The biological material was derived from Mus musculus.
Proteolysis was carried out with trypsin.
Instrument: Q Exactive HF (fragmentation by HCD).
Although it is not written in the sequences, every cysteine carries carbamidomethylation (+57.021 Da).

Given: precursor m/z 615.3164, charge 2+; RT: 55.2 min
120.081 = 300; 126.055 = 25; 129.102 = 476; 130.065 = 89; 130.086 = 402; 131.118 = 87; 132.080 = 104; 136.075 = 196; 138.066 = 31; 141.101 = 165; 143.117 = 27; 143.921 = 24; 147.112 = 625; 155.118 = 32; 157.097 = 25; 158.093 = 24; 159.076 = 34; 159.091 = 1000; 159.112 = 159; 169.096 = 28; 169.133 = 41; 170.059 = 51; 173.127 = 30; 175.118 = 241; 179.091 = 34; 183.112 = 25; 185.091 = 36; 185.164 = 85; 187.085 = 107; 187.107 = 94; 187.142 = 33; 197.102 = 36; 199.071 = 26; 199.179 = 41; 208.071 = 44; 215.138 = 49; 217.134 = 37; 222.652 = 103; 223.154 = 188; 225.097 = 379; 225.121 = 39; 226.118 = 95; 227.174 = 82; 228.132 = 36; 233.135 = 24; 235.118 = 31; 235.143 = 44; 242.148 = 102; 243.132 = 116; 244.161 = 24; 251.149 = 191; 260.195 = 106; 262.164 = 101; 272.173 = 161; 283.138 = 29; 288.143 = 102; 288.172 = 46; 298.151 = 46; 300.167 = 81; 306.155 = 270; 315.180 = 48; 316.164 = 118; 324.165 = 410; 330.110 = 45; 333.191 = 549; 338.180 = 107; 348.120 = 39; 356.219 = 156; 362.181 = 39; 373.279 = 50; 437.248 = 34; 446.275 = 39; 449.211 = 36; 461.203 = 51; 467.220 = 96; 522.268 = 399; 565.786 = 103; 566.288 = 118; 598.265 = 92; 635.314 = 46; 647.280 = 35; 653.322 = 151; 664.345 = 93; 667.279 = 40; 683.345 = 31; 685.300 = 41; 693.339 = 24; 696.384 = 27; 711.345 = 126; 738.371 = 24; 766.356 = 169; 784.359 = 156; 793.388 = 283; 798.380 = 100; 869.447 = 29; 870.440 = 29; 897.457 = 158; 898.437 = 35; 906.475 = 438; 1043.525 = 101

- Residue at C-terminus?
  Lysine, symbol K.

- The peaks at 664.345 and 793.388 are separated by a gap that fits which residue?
  It works out to 129.043, which fits glutamate (E) (residue mass 129.043).

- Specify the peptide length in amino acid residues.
  Peptide length = 10 residues.

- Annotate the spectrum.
  y1+ 147.112, y2+ 333.191, y3+ 446.275, y5+ 664.345, y6+ 793.388, y7+ 906.475, y8+ 1043.525, y8++ 522.268, y9++ 565.786, b2+ 187.107, b3+ 324.165, b4+ 437.248, b5+ 566.288, b6+ 653.322, b7+ 784.359, y1-H2O+ 129.102, y1-NH3+ 130.086, y2-H2O+ 315.180, y2-NH3+ 316.164, b2-H2O+ 169.096, b3-H2O+ 306.155, b6-H2O+ 635.314, b7-H2O+ 766.356, a2+ 159.112, internal-SH-CO 197.102, internal-LE-CO 215.138, internal-HL-CO 223.154, internal-SH 225.097, internal-LE-H2O 225.121, internal-LE 243.132, internal-HL 251.149, internal-LW-CO 272.173, internal-LW 300.167, internal-ESM-H2O 330.110, internal-SHL 338.180, internal-ESM 348.120, internal-LESM 461.203, internal-SHLE 467.220, immonium W 159.091

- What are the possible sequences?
  VSHLESMLWK, 0.99

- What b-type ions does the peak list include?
  b2, b3, b4, b5, b6 and b7.

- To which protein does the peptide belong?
  Signal-induced proliferation-associated protein 1 (Sipa1, P46062), residues 973 to 982.

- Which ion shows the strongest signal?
  The peak at m/z 159.091 comes from immonium W, that is, the immonium ion of tryptophan.